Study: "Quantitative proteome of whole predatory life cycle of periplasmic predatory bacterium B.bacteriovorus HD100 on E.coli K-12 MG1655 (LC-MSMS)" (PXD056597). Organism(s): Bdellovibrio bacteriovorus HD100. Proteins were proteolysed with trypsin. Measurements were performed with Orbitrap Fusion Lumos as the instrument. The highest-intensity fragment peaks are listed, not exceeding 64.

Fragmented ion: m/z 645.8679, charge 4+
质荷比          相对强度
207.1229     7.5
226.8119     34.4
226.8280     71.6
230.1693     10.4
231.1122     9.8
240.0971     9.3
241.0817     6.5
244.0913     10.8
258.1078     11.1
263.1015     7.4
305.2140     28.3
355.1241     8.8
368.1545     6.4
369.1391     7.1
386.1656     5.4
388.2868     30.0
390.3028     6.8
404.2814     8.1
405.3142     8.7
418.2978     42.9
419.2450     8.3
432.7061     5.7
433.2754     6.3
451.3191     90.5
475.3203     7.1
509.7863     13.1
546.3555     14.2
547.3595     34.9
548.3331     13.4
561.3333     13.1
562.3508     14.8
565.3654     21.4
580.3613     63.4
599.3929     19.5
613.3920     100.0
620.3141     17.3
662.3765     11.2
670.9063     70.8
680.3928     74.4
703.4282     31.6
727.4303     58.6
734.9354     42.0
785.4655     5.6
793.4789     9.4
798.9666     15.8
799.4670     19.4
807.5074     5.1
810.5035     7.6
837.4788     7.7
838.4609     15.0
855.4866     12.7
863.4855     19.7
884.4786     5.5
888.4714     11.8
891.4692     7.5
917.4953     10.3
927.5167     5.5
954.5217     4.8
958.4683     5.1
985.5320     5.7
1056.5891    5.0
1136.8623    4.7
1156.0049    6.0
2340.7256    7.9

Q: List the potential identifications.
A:
- [+304.2071]-LFDLK[+304.2071]DQQEQFEK[+304.2071] (confident)

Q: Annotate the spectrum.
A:
451.3191	y1
580.3613	y2
727.4303	y3
855.4866	y4
418.2978	b1
565.3654	b2
680.3928	b3
793.4789	b4
613.3920	b5^2+
670.9063	b6^2+
734.9354	b7^2+
798.9666	b8^2+
863.4855	b9^2+
927.5167	b10^2+
562.3508	y2-18
837.4788	y4-18
838.4609	y4-17
419.2450	y4-18^2+
547.3595	b2-18
662.3765	b3-18
390.3028	a1
240.0971	internal QE-18
244.0913	internal DQ
258.1078	internal QE
263.1015	internal FD
368.1545	internal QQE-18
386.1656	internal QQE
548.3331	internal K[+304.2071]D
305.2140	intact tag
799.4670	b8^2+ M+1